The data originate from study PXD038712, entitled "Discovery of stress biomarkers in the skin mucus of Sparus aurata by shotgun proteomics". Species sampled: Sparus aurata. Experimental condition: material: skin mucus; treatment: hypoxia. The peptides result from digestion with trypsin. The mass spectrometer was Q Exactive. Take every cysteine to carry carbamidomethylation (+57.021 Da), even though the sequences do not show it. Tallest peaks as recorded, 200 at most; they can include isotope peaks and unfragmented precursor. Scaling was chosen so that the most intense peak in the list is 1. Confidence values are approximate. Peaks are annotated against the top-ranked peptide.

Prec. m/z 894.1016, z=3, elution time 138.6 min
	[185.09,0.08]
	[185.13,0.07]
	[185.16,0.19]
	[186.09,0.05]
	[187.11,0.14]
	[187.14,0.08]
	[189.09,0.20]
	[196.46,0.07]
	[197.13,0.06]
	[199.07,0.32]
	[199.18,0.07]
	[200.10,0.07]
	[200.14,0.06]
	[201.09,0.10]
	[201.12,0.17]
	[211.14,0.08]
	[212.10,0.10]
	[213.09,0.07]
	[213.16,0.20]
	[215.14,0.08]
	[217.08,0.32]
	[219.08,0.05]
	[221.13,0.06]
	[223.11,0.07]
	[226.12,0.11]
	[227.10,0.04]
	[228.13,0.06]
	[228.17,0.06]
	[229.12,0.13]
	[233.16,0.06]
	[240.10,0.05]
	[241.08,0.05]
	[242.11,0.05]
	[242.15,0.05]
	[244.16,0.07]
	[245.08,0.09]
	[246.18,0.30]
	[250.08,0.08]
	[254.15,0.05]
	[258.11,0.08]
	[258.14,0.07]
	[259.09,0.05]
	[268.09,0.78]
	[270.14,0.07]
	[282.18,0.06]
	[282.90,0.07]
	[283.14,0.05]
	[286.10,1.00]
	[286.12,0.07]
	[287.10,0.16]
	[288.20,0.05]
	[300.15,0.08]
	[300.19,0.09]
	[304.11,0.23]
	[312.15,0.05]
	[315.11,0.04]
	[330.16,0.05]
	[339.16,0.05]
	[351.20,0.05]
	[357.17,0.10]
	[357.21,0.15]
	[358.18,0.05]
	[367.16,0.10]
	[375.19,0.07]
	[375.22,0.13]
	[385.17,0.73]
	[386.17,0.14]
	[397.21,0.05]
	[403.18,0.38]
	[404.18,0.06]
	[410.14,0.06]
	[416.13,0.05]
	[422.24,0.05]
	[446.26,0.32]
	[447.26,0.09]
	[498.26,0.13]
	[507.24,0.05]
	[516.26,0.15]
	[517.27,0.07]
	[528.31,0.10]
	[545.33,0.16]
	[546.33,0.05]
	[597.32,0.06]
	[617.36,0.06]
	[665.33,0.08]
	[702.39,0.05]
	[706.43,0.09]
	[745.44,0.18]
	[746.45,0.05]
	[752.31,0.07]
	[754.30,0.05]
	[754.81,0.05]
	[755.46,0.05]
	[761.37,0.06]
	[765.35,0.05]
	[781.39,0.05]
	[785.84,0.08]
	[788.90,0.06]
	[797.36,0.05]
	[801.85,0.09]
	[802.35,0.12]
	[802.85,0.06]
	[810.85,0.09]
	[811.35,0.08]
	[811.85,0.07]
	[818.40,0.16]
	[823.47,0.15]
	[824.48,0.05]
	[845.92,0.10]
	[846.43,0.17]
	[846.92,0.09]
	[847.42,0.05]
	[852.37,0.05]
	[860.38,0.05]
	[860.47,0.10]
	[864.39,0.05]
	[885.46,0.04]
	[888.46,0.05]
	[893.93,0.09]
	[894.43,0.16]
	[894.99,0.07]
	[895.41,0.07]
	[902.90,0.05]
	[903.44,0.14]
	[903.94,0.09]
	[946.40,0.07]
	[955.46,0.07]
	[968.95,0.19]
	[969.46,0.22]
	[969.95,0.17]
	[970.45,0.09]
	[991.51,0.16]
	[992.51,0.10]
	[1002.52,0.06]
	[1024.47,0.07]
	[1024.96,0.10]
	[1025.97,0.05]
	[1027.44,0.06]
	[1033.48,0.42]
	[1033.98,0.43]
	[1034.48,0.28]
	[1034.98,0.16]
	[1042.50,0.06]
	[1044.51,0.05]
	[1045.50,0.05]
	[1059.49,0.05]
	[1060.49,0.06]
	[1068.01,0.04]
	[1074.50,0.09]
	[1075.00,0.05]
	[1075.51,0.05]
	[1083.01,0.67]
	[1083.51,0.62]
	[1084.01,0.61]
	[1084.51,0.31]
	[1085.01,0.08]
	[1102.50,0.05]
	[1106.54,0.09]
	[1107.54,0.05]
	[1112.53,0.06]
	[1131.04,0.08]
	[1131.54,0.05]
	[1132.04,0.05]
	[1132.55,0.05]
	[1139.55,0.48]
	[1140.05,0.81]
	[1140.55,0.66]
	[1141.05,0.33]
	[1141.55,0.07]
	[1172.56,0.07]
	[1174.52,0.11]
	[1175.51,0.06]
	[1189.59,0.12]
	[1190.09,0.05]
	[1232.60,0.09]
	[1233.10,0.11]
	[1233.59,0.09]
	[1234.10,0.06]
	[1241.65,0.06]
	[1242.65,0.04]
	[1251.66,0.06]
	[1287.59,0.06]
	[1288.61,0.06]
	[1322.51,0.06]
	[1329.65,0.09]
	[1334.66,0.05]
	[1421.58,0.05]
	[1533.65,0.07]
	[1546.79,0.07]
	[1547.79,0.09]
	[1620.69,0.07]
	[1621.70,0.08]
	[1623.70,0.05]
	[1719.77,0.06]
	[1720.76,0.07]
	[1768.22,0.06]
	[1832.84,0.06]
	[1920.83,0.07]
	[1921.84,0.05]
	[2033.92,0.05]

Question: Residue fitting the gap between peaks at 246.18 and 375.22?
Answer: A gap of 129.04 fits glutamate (E), residue mass 129.04.

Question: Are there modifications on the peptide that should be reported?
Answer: No modifications to list.

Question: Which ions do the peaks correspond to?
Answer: 246.18 y2, 375.22 y3, 446.26 y4, 545.33 y5, 745.44 y7, 860.47 y8, 991.51 y9, 1106.54 y10, 788.90 y14²⁺, 845.92 y15²⁺, 903.44 y16²⁺, 968.95 y17²⁺, 1033.48 y18²⁺, 1083.01 y19²⁺, 1139.55 y20²⁺, 1232.60 y22²⁺, 217.08 b2, 304.11 b3, 403.18 b4, 516.26 b5, 228.17 y2-H2O, 357.21 y3-H2O, 1024.47 y18-H2O²⁺, 1024.96 y18-NH3²⁺, 1074.50 y19-NH3²⁺, 1131.04 y20-NH3²⁺, 199.07 b2-H2O, 286.10 b3-H2O, 385.17 b4-H2O, 498.26 b5-H2O, 597.32 b6-H2O, 189.09 a2, 375.19 a4, 185.16 internal VI-CO, 187.11 internal SV, 200.14 internal NL-CO, 201.09 internal AE, 201.12 internal SI, 213.16 internal VI, 228.13 internal NL, 229.12 internal VE, 282.18 internal SVI-H2O, 300.15 internal VAE, 300.19 internal SVI, 287.10 b3-H2O M+1, 386.17 b4-H2O M+1, 404.18 b4 M+1, 447.26 y4 M+1, 517.27 b5 M+1, 546.33 y5 M+1, 746.45 y7 M+1, 846.43 y15²⁺ M+1, 903.94 y16²⁺ M+1, 969.46 y17²⁺ M+1, 969.95 y17²⁺ M+2, 970.45 y17²⁺ M+3, 992.51 y9 M+1, 1033.98 y18²⁺ M+1, 1034.48 y18²⁺ M+2, 1034.98 y18²⁺ M+3, 1075.00 y19-NH3²⁺ M+1, 1083.51 y19²⁺ M+1, 1084.01 y19²⁺ M+2, 1084.51 y19²⁺ M+3, 1107.54 y10 M+1, 1131.54 y20-NH3²⁺ M+1, 1132.04 y20-NH3²⁺ M+2, 1132.55 y20-NH3²⁺ M+3, 1140.05 y20²⁺ M+1, 1140.55 y20²⁺ M+2, 1141.05 y20²⁺ M+3, 1233.10 y22²⁺ M+1, 1233.59 y22²⁺ M+2, 1234.10 y22²⁺ M+3

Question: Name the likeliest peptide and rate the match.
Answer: DTSVIVEMDNSRNLDMDSIVAEVK
Estimated confidence: secure, 99%

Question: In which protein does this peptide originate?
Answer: Keratin 5 (LOC115584555, A0A671UA90), residues 308 to 331; number of other genes with the same peptide: 1.

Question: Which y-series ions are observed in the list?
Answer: y2, y3, y4, y5, y7, y8, y9, y10, y14, y15, y16, y17, y18, y19, y20 and y22.

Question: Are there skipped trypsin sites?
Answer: The count is 1, after R12.